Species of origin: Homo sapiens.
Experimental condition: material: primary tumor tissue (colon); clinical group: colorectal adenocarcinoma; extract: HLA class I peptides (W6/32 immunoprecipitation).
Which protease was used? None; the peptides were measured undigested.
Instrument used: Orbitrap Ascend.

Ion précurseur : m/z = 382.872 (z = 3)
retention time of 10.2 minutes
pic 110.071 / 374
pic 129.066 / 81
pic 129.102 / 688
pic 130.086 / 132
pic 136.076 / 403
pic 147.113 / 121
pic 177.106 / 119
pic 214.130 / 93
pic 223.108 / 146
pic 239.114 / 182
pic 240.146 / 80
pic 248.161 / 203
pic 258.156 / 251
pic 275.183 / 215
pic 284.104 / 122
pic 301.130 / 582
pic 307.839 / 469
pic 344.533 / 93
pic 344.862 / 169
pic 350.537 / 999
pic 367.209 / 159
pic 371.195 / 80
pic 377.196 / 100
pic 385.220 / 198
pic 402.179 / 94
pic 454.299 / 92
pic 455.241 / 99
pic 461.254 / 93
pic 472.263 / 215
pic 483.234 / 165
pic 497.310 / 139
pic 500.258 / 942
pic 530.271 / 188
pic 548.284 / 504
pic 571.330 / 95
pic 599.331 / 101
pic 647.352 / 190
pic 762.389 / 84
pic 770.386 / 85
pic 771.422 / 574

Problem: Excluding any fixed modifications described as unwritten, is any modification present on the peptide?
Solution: Negative.

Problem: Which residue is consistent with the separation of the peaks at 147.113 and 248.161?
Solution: Delta = 101.048; match: threonine (T) (residue mass 101.048).

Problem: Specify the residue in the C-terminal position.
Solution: Residue: lysine (K).

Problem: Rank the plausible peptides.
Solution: RTQNVYHTK
Match confidence: 0.99

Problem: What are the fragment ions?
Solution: b4 = 500.258, y1-H2O = 129.102, internal-YH = 301.130, y4 = 548.284, imm Y = 136.076, imm H = 110.071, b2 = 258.156, a4 = 472.263, y2 = 248.161, y3 = 385.220, y5 = 647.352, y4-H2O = 530.271, internal-HT = 239.114, b4-NH3 = 483.234, y3-H2O = 367.209, y1-NH3 = 130.086, y1 = 147.113, b5 = 599.331, precursor-NH3³⁺ = 377.196, a5 = 571.330, internal-YHT = 402.179, b6 = 762.389, b2-H2O = 240.146

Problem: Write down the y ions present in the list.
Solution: y1, y2, y3, y4 and y5.

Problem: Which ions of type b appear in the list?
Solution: b2, b4, b5 and b6.

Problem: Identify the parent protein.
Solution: SCL-interrupting locus protein (STIL, Q15468), residues 972 to 980.